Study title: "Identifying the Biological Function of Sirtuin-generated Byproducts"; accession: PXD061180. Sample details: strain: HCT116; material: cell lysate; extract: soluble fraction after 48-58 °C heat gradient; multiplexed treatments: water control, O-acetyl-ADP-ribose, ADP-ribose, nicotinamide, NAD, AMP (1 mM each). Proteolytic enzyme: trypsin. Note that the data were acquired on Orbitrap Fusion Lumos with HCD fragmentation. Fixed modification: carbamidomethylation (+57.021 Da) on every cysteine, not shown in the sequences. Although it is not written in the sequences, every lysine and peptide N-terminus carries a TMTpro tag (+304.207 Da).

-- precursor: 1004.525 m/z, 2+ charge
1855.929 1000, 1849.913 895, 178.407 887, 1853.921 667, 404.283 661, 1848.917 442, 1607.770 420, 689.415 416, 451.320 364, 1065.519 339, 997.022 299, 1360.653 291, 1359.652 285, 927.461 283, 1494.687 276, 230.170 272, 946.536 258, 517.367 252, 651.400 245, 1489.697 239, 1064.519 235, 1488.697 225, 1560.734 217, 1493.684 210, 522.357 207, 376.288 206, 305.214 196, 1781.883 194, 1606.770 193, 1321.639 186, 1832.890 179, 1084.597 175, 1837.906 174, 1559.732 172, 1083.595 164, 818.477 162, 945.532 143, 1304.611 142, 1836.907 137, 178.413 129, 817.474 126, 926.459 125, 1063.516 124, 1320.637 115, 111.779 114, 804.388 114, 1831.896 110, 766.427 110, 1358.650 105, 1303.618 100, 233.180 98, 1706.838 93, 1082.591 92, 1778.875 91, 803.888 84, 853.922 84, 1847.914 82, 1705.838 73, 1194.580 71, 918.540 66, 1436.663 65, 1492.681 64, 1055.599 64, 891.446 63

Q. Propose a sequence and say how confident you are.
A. VLGDQQHCDEAK
Conf.: 99%

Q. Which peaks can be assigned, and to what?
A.
305.214,cleaved tag
376.288,a1
404.283,b1
451.320,y1
517.367,b2
522.357,y2
651.400,y3
689.415,b4
766.427,y4
817.474,b5
926.459,y5
945.532,b6
1063.516,y6
1082.591,b7

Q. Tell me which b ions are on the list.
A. b1, b2, b4, b5, b6 and b7.

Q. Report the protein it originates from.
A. Large ribosomal subunit protein uL1 (RPL10A, P62906), residues 67 to 78.